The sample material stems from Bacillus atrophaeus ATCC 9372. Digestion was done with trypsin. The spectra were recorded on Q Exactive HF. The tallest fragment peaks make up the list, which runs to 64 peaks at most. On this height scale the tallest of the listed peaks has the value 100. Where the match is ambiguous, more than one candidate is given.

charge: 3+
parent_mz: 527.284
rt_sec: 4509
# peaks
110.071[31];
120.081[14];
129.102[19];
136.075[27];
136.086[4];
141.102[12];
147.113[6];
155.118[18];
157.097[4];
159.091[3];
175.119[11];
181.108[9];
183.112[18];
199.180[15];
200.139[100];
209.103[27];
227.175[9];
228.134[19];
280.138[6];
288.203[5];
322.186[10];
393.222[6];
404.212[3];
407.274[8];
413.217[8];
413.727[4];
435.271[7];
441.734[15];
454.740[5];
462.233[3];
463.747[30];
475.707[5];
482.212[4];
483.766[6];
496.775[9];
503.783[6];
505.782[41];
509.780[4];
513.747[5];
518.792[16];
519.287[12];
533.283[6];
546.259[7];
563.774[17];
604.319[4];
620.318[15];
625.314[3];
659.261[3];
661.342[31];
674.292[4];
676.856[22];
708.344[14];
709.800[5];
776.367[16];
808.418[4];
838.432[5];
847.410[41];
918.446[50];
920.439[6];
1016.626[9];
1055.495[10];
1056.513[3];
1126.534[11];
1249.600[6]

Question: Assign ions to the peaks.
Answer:
- H immonium, 110.071
- y1, 175.119
- internal-AH-CO, 181.108
- internal-II-CO, 199.180
- a2, 200.139
- internal-AH, 209.103
- internal-II, 227.175
- b2, 228.134
- internal-AHA, 280.138
- y2, 288.203
- internal-IAH, 322.186
- internal-IAHA, 393.222
- internal-IIAH, 435.271
- y4, 533.283
- y11++, 563.774
- y5, 604.319
- y12++, 620.318
- y6, 661.342
- y13++, 676.856
- y7, 776.367
- y8, 847.410
- y9, 918.446
- y10, 1055.495
- y11, 1126.534

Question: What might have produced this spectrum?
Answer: {"NIIIAHAADGANMLR": "high"}

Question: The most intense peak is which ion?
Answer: Peak m/z 200.139 -> a2: the first 2 residues (NI), charge 1+, minus CO.

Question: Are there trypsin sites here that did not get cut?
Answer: Zero.